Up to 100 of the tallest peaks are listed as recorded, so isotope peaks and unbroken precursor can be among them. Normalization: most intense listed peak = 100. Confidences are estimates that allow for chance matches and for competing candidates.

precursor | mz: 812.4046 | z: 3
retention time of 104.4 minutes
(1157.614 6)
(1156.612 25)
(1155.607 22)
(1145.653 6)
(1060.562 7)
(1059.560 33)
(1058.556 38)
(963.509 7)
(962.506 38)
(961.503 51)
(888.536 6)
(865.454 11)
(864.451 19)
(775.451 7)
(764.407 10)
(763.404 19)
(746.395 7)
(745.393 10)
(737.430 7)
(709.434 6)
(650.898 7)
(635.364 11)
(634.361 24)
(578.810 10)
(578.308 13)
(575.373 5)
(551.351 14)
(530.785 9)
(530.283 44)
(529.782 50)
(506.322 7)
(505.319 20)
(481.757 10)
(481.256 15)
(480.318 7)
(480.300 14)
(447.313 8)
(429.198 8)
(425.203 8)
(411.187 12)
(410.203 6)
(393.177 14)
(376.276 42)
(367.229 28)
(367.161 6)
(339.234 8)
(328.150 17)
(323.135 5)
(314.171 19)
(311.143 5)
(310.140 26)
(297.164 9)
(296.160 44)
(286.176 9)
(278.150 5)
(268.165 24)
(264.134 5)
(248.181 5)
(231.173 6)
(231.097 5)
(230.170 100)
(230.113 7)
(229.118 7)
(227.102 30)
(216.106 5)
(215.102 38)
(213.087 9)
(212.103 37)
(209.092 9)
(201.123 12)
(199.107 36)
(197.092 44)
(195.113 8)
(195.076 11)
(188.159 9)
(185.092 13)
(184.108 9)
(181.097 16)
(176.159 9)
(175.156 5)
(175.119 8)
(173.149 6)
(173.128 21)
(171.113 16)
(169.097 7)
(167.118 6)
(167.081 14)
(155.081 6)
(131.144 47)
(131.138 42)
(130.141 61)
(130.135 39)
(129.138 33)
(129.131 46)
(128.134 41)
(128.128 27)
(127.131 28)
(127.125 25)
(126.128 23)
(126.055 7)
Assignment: (ac)-ATVEPETTPTPNPPPTEEEK(tmt), 99%
PTMs: acetylation on the N-terminus and a TMT 6/10/11-plex tag on K20; Chemical formula: C103[13C]4H168N23[15N]O40; Error: -1.4 ppm; Matched intensity: 72%; Backbone bonds with an ion: 10 of 19; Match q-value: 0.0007; Source protein: Eukaryotic translation initiation factor 4E (EIF4E, A0A8D0Z5C8); Position in protein: 2-21
What each peak is:
126.128	tag reporter
127.125	tag reporter
127.131	tag reporter
128.128	tag reporter
128.134	tag reporter
129.131	tag reporter
129.138	tag reporter
130.135	tag reporter
130.141	tag reporter
131.138	tag reporter
131.144	tag reporter
197.092	b2-H2O
215.102	b2
216.106	b2 M+1
230.170	cleaved tag
231.173	cleaved tag M+1
286.176	a3
296.160	b3-H2O
297.164	b3-H2O M+1
310.140	internal-PET-H2O
311.143	internal-PET-H2O M+1
314.171	b3
328.150	internal-PET
376.276	y1
410.203	internal-PTPN
425.203	b4-H2O
429.198	internal-PETT
481.256	y6²⁺
481.757	y6²⁺ M+1
505.319	y2
506.322	y2 M+1
529.782	y7²⁺
530.283	y7²⁺ M+1
530.785	y7²⁺ M+2
578.308	y8²⁺
578.810	y8²⁺ M+1
634.361	y3
635.364	y3 M+1
745.393	y4-H2O
746.395	y4-H2O M+1
763.404	y4
764.407	y4 M+1
864.451	y5
865.454	y5 M+1
961.503	y6
962.506	y6 M+1
963.509	y6 M+2
1058.556	y7
1059.560	y7 M+1
1060.562	y7 M+2
1155.607	y8
1156.612	y8 M+1
1157.614	y8 M+2
Probably co-isolated: (tmt)-HIAWLAEQAK(tmt), charge 2, m/z 812.98; its peaks: y2 447.313, b3 551.351, y3 575.373, b4 737.430, y5 775.451, y6 888.536, y8 1145.653

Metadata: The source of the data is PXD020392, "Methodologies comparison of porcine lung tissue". Biological source: Sus scrofa domesticus. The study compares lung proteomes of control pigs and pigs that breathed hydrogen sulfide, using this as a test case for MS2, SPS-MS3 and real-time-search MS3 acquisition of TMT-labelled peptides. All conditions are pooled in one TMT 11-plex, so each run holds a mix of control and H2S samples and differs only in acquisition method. Sample details: material: lung tissue; tmt mix: control and hydrogen sulfide inhalation lung samples; fraction: fraction 4. Proteins were subjected to digestion with trypsin. Acquired on Orbitrap Fusion Lumos with HCD.